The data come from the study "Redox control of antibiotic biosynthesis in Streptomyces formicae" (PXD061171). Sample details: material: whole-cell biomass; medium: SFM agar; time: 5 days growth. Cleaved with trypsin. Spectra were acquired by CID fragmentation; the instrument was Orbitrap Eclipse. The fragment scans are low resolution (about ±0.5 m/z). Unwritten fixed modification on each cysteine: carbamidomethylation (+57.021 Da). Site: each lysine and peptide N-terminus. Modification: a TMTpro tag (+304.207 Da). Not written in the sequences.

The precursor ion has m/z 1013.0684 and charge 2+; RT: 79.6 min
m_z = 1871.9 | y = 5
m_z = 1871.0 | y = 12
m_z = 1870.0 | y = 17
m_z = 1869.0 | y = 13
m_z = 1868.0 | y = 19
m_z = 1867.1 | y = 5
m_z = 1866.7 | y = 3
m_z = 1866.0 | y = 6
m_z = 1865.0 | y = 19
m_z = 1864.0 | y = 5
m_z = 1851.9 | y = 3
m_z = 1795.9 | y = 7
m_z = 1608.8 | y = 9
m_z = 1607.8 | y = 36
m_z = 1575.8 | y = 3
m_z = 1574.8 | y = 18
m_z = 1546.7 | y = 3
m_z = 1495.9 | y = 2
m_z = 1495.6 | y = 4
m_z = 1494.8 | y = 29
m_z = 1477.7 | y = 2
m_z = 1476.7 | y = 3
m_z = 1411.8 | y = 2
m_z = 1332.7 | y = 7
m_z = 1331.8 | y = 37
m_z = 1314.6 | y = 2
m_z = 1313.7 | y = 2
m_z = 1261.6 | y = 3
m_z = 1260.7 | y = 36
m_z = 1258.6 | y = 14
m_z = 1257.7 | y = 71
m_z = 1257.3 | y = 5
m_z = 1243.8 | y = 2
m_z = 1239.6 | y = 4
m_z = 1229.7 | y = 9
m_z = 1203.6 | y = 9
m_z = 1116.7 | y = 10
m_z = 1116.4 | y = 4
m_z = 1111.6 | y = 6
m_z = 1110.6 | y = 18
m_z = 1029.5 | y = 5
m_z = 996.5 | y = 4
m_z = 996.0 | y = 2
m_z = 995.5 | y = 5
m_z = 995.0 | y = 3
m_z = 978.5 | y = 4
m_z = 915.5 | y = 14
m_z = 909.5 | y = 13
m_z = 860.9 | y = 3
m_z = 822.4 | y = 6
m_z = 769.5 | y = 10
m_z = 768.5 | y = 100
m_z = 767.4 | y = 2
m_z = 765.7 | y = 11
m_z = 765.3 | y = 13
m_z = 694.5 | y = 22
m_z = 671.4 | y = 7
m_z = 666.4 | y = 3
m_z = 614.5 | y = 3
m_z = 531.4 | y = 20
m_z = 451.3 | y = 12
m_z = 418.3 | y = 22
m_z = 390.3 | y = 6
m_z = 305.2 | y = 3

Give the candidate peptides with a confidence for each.
ILYAGSSNFPGYK
ID confidence: 99%

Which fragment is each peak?
a(1) 390.3; b(1) 418.3; y(1) 451.3; b(2) 531.4; y(2) 614.5; y(3) 671.4; b(3) 694.5; b(4) 765.3; y(4) 768.5; y(4) M+1 769.5; b(5) 822.4; b(6) 909.5; y(5) 915.5; b(7)-H2O 978.5; y(6) 1029.5; b(8) 1110.6; b(8) M+1 1111.6; y(7) 1116.7; y(8) 1203.6; a(9) 1229.7; b(9)-H2O 1239.6; y(9)-NH3 1243.8; b(9) 1257.7; b(9) M+1 1258.6; y(9) 1260.7; y(9) M+1 1261.6; y(10)-H2O 1313.7; y(10) 1331.8; y(10) M+1 1332.7; b(11) 1411.8; y(11)-H2O 1476.7; y(11) 1494.8; a(12) 1546.7; b(12) 1574.8; b(12) M+1 1575.8; y(12) 1607.8; y(12) M+1 1608.8